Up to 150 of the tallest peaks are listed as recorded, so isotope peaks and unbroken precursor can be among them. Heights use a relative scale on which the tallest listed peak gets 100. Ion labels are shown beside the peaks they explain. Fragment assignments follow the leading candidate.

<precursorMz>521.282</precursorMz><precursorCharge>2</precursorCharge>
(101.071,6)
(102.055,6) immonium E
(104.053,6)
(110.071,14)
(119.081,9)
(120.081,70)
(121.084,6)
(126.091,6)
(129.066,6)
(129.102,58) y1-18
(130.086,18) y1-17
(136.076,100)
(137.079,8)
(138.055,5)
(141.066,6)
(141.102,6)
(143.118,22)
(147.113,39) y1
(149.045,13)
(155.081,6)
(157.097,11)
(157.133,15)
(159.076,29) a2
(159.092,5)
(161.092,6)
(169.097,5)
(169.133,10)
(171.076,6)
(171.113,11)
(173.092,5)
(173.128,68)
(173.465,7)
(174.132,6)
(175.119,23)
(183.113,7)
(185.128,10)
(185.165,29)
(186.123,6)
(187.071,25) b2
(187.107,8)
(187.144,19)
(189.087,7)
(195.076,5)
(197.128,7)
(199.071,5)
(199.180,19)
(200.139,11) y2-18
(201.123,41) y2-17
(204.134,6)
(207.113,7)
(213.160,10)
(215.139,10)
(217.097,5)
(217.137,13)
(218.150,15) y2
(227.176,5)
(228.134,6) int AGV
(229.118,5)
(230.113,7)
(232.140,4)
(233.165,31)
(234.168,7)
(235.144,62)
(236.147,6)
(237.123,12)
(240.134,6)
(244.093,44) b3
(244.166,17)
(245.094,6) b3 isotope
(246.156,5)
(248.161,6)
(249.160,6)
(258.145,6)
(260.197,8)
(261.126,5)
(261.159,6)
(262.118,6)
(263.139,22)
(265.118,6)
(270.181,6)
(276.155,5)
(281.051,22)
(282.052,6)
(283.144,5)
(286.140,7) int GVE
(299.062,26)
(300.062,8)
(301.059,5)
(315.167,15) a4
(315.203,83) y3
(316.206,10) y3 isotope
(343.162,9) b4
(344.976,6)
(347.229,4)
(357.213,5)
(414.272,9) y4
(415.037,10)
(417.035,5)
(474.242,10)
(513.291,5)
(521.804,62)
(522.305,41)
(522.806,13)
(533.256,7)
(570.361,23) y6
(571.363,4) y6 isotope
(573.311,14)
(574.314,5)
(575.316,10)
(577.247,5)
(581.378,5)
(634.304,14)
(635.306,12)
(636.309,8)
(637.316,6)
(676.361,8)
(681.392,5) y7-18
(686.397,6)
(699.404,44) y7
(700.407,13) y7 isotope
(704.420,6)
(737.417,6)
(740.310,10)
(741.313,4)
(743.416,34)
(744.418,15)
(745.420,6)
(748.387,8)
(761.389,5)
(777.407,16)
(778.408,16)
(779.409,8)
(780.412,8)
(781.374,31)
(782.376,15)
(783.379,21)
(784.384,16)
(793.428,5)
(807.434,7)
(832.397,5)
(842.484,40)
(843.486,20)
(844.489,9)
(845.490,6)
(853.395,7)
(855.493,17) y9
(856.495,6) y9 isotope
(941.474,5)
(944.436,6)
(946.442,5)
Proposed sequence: DAGVEGVVPAK 0.99
Mods: none; Calculated monoisotopic mass: 1040.5502 Da; Matched intensity: 26%; Backbone bonds with an ion: 8 of 10; Order taken from the database: D1-A2, G6-V7

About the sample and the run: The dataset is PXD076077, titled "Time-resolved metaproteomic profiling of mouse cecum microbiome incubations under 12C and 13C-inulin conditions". Cecal microbial cells incubated anaerobically at 37 °C in 10-fold diluted Gifu medium with 4 g/l inulin or U-13C-inulin; proteins trypsin-digested; label-free DDA LC-MS/MS on Orbitrap Fusion. The digest was prepared with trypsin. Note that the data were acquired on Orbitrap Fusion with HCD fragmentation.